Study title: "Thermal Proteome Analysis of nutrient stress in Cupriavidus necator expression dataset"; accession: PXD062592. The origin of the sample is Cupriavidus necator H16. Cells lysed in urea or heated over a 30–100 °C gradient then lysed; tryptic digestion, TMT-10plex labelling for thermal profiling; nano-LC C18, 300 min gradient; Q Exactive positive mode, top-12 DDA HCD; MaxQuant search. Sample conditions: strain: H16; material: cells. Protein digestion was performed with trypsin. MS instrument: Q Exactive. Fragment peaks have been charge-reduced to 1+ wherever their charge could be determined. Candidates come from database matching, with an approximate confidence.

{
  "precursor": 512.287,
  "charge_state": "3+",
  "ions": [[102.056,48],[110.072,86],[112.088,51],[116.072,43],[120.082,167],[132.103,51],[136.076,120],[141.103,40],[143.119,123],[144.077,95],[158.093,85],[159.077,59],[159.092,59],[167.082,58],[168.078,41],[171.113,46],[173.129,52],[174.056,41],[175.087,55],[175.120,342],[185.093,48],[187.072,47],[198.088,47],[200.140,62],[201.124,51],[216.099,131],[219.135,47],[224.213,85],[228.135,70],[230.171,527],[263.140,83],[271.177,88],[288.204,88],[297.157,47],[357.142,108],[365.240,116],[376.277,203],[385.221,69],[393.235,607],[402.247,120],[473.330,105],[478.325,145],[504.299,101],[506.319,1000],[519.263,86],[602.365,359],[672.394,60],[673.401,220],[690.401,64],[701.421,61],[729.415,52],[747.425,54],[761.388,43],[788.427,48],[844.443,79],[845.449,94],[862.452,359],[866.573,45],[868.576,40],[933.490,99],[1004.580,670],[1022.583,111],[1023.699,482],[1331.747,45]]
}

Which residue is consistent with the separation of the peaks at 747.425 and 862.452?
Here the gap is 115.027, a match for aspartate (D) with its residue mass of 115.027.

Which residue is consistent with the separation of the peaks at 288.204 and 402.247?
A difference of 114.043 is observed; it matches asparagine (N), residue mass 114.043.

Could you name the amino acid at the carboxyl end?
Arginine [R].

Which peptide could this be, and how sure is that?
(tmt)-YLPSGDAVTNIR
Confidence: firm, 99%

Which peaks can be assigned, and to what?
506.32 b2+, 393.24 b1+, 230.17 tag ion, 602.37 y5+, 862.45 b6+, 175.12 y1+, 673.40 y6+, 478.33 a2+, 216.10 TN internal, 143.12 AV-CO internal, 402.25 y3+, 136.08 Y immonium, 365.24 a1+, 357.14 PSGD internal, 933.49 b7+, 845.45 y8+, 288.20 y2+, 271.18 y2-NH3+, 158.09 y1-NH3+, 844.44 b6-H2O+, 228.14 NI internal, 385.22 y3-NH3+, 690.40 b4+, 200.14 NI-CO internal, 672.39 b4-H2O+, 159.08 DA-CO internal, 167.08 PS-H2O internal, 747.43 b5+, 729.42 b5-H2O+, 173.13 VT-CO internal, 112.09 R-NH3 immonium, 201.12 VT internal, 788.43 y7+, 185.09 PS internal, 187.07 DA internal, 198.09 TN-H2O internal, 171.11 AV internal

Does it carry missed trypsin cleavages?
None present.

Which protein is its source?
Single-stranded DNA-binding protein (BJN34_02455, A0A1U9UJC8), residues 21 to 32 (other genes whose proteins hold it: 1).